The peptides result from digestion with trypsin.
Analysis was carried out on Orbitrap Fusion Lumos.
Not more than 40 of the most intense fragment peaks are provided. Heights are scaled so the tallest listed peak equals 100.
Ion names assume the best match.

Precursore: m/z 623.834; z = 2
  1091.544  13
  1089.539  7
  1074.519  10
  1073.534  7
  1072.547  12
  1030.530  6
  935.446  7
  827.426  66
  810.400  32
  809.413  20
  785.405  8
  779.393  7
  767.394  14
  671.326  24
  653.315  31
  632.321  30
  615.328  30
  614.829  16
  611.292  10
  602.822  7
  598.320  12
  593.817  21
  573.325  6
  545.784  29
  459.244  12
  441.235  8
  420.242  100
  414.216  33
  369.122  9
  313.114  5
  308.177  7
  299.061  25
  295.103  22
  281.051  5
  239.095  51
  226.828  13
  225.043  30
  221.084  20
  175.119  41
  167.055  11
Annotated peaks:
175.119 y1+
308.177 y4++
414.216 y6++
420.242 b1+
441.235 internal FHR
598.320 y4-NH3+
614.829 parent-H2O++
632.321 b3+
653.315 internal PDFHR
779.393 b4+
809.413 y6-H2O+
810.400 y6-NH3+
827.426 y6+
1072.547 b6+
Peptide call: [TMTpro]-DPDFHRR [75%]
Observed mass: 1245.653 Da